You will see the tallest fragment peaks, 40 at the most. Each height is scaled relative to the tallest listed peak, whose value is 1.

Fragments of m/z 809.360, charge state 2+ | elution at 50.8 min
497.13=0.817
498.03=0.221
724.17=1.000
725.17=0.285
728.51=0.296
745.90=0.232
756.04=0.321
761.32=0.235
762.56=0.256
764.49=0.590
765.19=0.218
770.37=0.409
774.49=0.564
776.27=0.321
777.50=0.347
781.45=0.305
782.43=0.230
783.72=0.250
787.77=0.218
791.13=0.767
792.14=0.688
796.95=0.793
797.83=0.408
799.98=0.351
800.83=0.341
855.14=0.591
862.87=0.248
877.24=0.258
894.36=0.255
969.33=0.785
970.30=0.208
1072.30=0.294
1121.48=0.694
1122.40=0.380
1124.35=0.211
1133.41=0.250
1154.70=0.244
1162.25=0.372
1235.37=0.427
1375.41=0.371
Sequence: LEENYNMN[Deamidated]DALYK
Probability: 70%
Observed mass: 1616.705 Da
Ion assignments: y6 (724.17) | y8 (969.33) | y7 (855.14) | y11 (1375.41) | precursor-H2O++ (799.98) | y6 isotope (725.17) | b7-NH3 (877.24) | b7 (894.36) | b9 (1124.35) | y8 isotope (970.30)

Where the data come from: The digestion used trypsin. The experiment used CID for fragmentation. Expect fragment mass errors of up to 0.5 m/z.